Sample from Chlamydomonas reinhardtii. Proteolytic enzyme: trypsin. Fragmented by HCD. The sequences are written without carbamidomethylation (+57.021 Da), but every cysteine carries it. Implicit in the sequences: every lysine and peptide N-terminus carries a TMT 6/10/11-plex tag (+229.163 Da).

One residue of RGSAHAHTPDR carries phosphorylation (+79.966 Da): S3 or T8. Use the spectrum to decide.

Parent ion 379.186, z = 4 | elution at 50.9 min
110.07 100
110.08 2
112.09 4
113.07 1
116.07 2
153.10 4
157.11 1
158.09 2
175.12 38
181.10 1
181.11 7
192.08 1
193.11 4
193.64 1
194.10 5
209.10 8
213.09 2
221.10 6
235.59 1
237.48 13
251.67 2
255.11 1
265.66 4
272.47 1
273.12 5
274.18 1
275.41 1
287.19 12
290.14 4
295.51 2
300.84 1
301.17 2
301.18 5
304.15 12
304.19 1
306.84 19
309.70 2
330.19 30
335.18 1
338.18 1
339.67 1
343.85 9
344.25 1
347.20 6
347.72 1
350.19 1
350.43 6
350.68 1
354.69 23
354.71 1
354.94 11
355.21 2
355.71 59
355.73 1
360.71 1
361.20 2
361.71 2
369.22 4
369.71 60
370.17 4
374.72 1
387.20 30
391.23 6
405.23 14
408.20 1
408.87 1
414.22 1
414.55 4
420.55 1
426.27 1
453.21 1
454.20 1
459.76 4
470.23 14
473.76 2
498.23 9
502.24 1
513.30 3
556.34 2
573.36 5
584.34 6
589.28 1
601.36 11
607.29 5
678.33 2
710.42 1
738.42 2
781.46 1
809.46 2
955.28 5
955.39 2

Answer: T8 (RGSAHAHT(+79.97)PDR). Looking at b5++ at 369.71, b6++ at 405.23 and b4+ at 601.36, the match is with T8, not with S3.

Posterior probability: 99%
Peak labels: 110.07 [H immonium] | 112.09 [R-NH3 immonium] | 157.11 [y1-H2O+] | 158.09 [y1-NH3+] | 175.12 [y1+] | 181.11 [int AH-CO] | 193.64 [b1++] | 194.10 [y3++] | 209.10 [int AH] | 213.09 [int PD] | 265.66 [b3++] | 273.12 [y2-NH3+] | 290.14 [y2+] | 301.18 [b4++] | 304.15 [y5-H3PO4++] | 339.67 [y6-H3PO4++] | 354.69 [parent-H3PO4++++] | 354.94 [parent-H3PO4++++ M+1] | 360.71 [b5-H2O++] | 361.20 [b5-NH3++] | 369.71 [b5++] | 370.17 [y3-NH3+] | 387.20 [y3+] | 405.23 [b6++] | 408.20 [y7-H3PO4++] | 426.27 [b2-NH3+] | 470.23 [y4-H3PO4+] | 473.76 [b7++] | 513.30 [b3-NH3+] | 573.36 [a4+] | 584.34 [b4-NH3+] | 601.36 [b4+] | 607.29 [y5-H3PO4+] | 678.33 [y6-H3PO4+] | 710.42 [a5+] | 738.42 [b5+] | 781.46 [a6+] | 809.46 [b6+]